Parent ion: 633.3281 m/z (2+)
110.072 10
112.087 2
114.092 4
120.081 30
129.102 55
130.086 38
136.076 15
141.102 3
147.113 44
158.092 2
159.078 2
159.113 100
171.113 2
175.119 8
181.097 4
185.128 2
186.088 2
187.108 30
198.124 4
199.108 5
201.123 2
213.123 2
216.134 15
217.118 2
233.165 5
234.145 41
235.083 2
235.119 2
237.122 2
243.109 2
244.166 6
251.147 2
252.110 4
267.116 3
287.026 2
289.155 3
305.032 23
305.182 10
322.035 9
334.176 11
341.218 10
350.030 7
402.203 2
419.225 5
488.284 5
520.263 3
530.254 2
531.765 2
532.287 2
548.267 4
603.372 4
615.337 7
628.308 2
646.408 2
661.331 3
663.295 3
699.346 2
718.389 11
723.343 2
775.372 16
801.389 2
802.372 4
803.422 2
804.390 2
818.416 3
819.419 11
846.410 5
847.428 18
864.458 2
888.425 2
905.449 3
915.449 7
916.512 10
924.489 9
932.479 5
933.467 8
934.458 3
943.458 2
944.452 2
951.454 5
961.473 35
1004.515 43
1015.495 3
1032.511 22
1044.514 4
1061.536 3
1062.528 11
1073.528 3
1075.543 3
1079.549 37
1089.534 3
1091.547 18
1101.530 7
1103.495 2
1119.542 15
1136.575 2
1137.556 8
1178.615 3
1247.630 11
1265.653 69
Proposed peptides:
  SVFIRDENASK	0.99
Modified residues: none
Matched intensity: 71%
Neutral mass: 1264.642 Da
Residues whose order the peaks leave open: I4-R5
Peak assignments: y1 147.113; y2 234.145; y3 305.182; y4 419.225; y5 548.267; y6 663.295; y8 932.479; y9 1079.549; y10 1178.615; b2 187.108; b3 334.176; b6 718.389; b7 847.428; b8 961.473; b9 1032.511; b10 1119.542; y1-H2O 129.102; y1-NH3 130.086; y2-H2O 216.134; y2-NH3 217.118; y4-NH3 402.203; y5-H2O 530.254; y7-H2O 801.389; y7-NH3 802.372; y8-NH3 915.449; y9-H2O 1061.536; y9-NH3 1062.528; y9-NH3++ 531.765; b8-H2O 943.458; b8-NH3 944.452; b10-H2O 1101.530; a2 159.113; a9 1004.515; a10 1091.547; precursor 1265.653; NA-CO internal 158.092; AS internal 159.078; NA internal 186.088; FIRD internal 532.287; immonium R-NH3 112.087; immonium F 120.081

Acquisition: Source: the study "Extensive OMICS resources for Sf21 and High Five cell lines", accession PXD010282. The study's record names Spodoptera frugiperda and Trichoplusia ni. Digestion protease: trypsin. Charge deconvolution was applied to those fragments whose charge was readable.